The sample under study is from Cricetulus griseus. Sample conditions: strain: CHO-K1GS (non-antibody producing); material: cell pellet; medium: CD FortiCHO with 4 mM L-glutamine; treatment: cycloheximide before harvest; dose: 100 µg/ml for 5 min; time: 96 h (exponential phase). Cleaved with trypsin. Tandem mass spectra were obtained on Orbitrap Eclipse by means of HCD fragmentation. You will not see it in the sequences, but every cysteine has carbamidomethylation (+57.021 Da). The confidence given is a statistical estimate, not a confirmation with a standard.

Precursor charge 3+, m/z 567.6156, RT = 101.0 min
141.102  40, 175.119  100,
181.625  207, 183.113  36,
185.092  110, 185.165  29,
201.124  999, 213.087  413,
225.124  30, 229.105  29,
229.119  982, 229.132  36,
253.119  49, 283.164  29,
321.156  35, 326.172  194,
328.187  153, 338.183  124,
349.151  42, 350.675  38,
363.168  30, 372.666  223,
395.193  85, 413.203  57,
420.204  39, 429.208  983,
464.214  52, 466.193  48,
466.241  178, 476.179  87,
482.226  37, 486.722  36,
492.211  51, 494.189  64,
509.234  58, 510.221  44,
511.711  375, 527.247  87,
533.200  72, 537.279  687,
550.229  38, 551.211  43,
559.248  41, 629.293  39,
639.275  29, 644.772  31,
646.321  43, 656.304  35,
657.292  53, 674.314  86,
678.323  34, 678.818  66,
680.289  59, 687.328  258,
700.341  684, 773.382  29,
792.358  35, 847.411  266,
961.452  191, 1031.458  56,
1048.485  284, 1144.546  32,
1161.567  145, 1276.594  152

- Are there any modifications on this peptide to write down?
  No.

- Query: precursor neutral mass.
  1699.825 Da = 3 × (m/z − 1.00728).

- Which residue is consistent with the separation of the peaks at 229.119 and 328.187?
  The observed gap, 99.068, agrees with the residue mass of valine (V), 99.068.

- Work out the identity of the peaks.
  y1 +R (175.119), y2 +Y (338.183), y3 +Q (466.241), y4 +A (537.279), y5 +Y (700.341), y5(2+) (350.675), y6 +F (847.411), y7 +N (961.452), y8 +S (1048.485), y9 +L (1161.567), y10 +D (1276.594), y11(2+) +P (687.328), b2 +DL (229.119), b3 +V (328.187), y2-NH3 (321.156), y8-NH3 (1031.458), y9-NH3 (1144.546), y11-H2O(2+) (678.323), y11-NH3(2+) (678.818), a2 (201.124), internal PD-CO (185.092), internal PD (213.087), internal PDL (326.172), internal SNF (349.151), internal YAQ (363.168), internal PDLS (413.203), internal PDLSN (527.247), internal PDLSNF (674.314)

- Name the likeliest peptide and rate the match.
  {"DLVPDLSNFYAQYR": "99%"}

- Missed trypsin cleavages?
  No missed cleavages.

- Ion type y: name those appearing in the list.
  y1, y2, y3, y4, y5, y6, y7, y8, y9, y10 and y11.

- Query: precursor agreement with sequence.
  We calculate m/z 567.6141, so the error is +2.6 ppm.